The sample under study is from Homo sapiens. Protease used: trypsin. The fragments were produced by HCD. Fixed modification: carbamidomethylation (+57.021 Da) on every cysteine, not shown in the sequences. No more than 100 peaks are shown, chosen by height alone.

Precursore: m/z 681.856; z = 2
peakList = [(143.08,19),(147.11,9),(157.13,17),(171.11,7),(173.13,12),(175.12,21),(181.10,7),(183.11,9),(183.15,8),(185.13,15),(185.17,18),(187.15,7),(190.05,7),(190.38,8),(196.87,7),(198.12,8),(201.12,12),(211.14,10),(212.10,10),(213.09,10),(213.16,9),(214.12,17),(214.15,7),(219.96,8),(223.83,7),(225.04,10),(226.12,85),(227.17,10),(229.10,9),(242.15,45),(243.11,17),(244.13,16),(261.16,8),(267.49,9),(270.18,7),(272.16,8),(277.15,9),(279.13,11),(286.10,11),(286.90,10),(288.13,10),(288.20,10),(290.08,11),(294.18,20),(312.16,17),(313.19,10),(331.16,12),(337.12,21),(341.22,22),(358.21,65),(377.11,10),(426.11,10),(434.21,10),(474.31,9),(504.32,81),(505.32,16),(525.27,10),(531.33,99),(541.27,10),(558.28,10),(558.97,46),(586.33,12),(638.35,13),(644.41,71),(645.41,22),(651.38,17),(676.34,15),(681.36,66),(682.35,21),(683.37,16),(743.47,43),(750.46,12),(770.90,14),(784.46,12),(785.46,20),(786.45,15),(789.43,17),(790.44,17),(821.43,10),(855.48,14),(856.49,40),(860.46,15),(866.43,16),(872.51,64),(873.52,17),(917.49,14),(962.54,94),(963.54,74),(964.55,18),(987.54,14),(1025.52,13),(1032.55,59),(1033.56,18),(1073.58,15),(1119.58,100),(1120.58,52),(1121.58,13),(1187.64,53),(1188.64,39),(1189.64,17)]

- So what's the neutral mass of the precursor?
  Using (m/z − 1.00728) × 2, the mass is 1361.697 Da.

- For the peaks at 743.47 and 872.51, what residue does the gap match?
  Spacing 129.04 -> glutamate (E), residue mass 129.04.

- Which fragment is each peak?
    175.12 y_1
  226.12 b_2-H2O
  244.13 b_2
  288.20 y_2
  331.16 b_3
  377.11 int SCE
  474.31 y_4
  531.33 y_5
  644.41 y_6
  645.41 y_6 M+1
  743.47 y_7
  855.48 y_8-NH3
  872.51 y_8
  873.52 y_8 M+1
  1032.55 y_9
  1033.56 y_9 M+1
  1119.58 y_10
  1120.58 y_10 M+1
  1121.58 y_10 M+2

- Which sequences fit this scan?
  [Carbamyl]-SISCEVLGSVLR
Confidence in the match: 0.99
Other contenders: none

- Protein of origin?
  A-kinase anchor protein 11 (AKAP11, Q9UKA4), residues 494 to 505.

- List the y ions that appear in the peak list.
  y1, y2, y4, y5, y6, y7, y8, y9 and y10.

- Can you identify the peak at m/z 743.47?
  The peak at m/z 743.47 is the ion y_7, which here means the last 7 residues (VLGSVLR), charge 1+.